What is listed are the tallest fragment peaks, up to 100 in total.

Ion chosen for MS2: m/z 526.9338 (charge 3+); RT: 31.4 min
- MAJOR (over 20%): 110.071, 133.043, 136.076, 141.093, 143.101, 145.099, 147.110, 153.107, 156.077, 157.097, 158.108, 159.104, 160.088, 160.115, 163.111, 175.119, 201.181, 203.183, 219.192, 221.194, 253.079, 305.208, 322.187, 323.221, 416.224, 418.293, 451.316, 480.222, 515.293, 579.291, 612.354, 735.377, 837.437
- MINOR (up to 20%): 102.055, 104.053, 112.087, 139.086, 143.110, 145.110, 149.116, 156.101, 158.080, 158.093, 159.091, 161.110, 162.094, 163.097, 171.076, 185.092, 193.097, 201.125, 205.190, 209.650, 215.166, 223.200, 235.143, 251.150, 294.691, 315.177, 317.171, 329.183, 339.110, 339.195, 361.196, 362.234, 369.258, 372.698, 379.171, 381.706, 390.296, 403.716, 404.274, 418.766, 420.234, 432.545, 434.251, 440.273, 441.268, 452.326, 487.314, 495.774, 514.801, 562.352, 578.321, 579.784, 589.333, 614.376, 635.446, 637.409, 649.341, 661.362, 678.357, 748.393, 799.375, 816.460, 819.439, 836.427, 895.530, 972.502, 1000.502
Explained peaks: 175.119 y1 +R, 379.171 y3 +GM(ox), 480.222 y4 +T, 579.291 y5 +V, 799.375 y7 +GY, 418.293 b1 +(itraq8)-I, 578.321 b2 +C(cam), 837.437 b5 +TTG, 1000.502 b6 +Y, 158.093 y1-NH3, 315.177 y3-CH4SO, 416.224 y4-CH4SO, 515.293 y5-CH4SO, 678.357 y6-CH4SO, 735.377 y7-CH4SO, 836.427 y8-CH4SO, 661.362 b3-H2O, 819.439 b5-H2O, 390.296 a1, 972.502 a6, 104.053 imm M, 112.087 imm R-NH3, 133.043 imm C(cam), 136.076 imm Y
Top hit: (itraq8)-IC(cam)TTGYVTGM(ox)R (confidence 0.99)
PTMs: an iTRAQ 8-plex tag on the N-terminus, carbamidomethylation on C2 and oxidation on M10 | Formula: C59[13C]7H111N18[15N]O21S2 | Theoretical neutral mass: 1577.7849 Da | Intensity explained: 31% | Bonds covered: 8 of 10 | Source protein: Uncharacterized protein (C7M84_007383, A0A3R7QPS5) | Protein's organism: Penaeus vannamei | Observed mass: 1577.780 Da | Residues the ladder does not order: G9-M10

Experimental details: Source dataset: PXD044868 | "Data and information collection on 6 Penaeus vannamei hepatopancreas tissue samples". The sample under study is from Penaeus vannamei. The sample: material: hepatopancreas; treatment: white spot syndrome virus infection; time: 12 h post infection. Proteins were subjected to digestion with trypsin. Mass spectrometer: Q Exactive HF.